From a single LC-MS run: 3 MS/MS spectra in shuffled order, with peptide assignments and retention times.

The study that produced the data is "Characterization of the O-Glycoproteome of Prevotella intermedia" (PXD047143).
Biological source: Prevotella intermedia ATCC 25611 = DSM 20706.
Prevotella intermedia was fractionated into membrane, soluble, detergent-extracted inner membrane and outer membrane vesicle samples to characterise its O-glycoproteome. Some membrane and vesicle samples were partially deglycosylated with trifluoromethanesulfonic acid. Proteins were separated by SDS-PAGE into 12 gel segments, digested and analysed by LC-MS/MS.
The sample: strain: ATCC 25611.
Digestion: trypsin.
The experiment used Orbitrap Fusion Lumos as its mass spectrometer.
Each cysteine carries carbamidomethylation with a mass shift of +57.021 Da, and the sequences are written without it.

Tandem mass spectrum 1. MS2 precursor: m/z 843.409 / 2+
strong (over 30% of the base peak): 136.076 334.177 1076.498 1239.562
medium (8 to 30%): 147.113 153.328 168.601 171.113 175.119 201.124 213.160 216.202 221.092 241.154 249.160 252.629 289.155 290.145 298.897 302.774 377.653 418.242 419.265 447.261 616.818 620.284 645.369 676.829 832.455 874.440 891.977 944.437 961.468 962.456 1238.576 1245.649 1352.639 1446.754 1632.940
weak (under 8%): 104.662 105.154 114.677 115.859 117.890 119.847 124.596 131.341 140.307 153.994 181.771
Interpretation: LGYIYN[Deamidated]SNDNLKDR
Estimated probability: 98%
Identified fragments: immonium Y = 136.076; b2 = 171.113; y1 = 175.119; int GY = 221.092; y2 = 290.145; b3 = 334.177; y3 = 418.242; a4 = 419.265; b4 = 447.261; y10 2+ = 620.284; y5 = 645.369; y11 2+ = 676.829; y7 = 874.440; y8-NH3 = 944.437; y8 = 961.468; y9 = 1076.498; y10 = 1239.562; y11 = 1352.639
RT: 29.3 min

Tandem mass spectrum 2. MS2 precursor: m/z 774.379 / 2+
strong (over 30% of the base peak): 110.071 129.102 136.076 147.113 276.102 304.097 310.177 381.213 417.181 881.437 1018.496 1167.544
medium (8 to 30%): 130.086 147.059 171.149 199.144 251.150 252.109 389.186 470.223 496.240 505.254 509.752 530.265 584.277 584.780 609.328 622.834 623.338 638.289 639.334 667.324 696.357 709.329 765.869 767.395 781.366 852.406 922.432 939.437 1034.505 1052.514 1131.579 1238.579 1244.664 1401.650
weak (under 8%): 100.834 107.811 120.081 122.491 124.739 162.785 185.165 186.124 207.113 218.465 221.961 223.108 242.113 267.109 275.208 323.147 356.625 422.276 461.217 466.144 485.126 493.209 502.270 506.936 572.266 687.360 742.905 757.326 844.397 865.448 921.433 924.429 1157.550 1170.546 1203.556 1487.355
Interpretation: [Carbamyl]-MELLHNASIDAYK
Estimated probability: 85%
Identified fragments: immonium H = 110.071; y1-H2O = 129.102; y1-NH3 = 130.086; immonium Y = 136.076; a1 = 147.059; y1 = 147.113; int LH = 251.150; int HN = 252.109; a2 = 276.102; b2 = 304.097; y2 = 310.177; int HNA = 323.147; y3 = 381.213; a3 = 389.186; b3 = 417.181; b8-H2O 2+ = 461.217; b8 2+ = 470.223; y4 = 496.240; a4 = 502.270; y9 2+ = 509.752; b4 = 530.265; b10 2+ = 584.277; b10 2+ M+1 = 584.780; y5 = 609.328; y11 2+ = 622.834; y11 2+ M+1 = 623.338; b5 = 667.324; y12 2+ = 687.360; y6 = 696.357; precursor-NH3 2+ = 765.869; y7 = 767.395; b6 = 781.366; b7 = 852.406; y8 = 881.437; b8-H2O = 921.433; b8 = 939.437; y9 = 1018.496; b9-H2O = 1034.505; b9 = 1052.514; y10 = 1131.579; b10 = 1167.544; b11 = 1238.579; y11 = 1244.664; b12 = 1401.650
RT: 30.0 min

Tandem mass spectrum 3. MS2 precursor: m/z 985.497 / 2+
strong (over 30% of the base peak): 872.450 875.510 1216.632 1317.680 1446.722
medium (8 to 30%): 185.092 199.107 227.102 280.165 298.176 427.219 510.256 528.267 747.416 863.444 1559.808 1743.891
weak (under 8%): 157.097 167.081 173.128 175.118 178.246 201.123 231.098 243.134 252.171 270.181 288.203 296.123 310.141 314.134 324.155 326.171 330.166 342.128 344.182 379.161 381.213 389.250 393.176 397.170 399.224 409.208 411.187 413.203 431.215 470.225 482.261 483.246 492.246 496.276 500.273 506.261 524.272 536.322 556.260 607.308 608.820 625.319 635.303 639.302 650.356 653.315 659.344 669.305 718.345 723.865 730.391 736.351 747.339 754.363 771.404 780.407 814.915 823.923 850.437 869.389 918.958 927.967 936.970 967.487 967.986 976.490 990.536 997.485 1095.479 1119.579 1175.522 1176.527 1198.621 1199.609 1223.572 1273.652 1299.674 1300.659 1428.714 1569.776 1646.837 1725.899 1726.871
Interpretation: PEPSIETPEDKPNFTLR
Estimated probability: 99%
Identified fragments: int PS-CO = 157.097; int PS-H2O = 167.081; int SI-CO = 173.128; y1 = 175.118; int PS = 185.092; a2 = 199.107; int SI = 201.123; b2 = 227.102; int ET = 231.098; int IE = 243.134; int PSI-H2O = 280.165; y2 = 288.203; int EPS-H2O = 296.123; int PSI = 298.176; int EPS = 314.134; b3 = 324.155; int IET-H2O = 326.171; int SIE = 330.166; int PED = 342.128; int IET = 344.182; y3 = 389.250; b4-H2O = 393.176; b4 = 411.187; int EPSI = 427.219; int SIET = 431.215; int PEDK = 470.225; a5 = 496.276; b5-H2O = 506.261; b5 = 524.272; int PSIET = 528.267; y4 = 536.322; y10 2+ = 608.820; a6 = 625.319; b6-H2O = 635.303; y5 = 650.356; b6 = 653.315; y11 2+ = 659.344; y12 2+ = 723.865; y6-NH3 = 730.391; b7-H2O = 736.351; y6 = 747.416; b7 = 754.363; y13-H2O 2+ = 771.404; y13 2+ = 780.407; y14-H2O 2+ = 814.915; y14 2+ = 823.923; y15-H2O 2+ = 863.444; y15 2+ = 872.450; y7 = 875.510; y16-H2O 2+ = 927.967; y16 2+ = 936.970; precursor-H2O 2+ = 976.490; y8 = 990.536; b10 = 1095.479; y9 = 1119.579; y10-H2O = 1198.621; y10-NH3 = 1199.609; y10 = 1216.632; b11 = 1223.572; y11-H2O = 1299.674; y11-NH3 = 1300.659; y11 = 1317.680; y12-H2O = 1428.714; y12 = 1446.722; y13 = 1559.808; y14 = 1646.837; y15-NH3 = 1726.871; y15 = 1743.891
RT: 34.3 min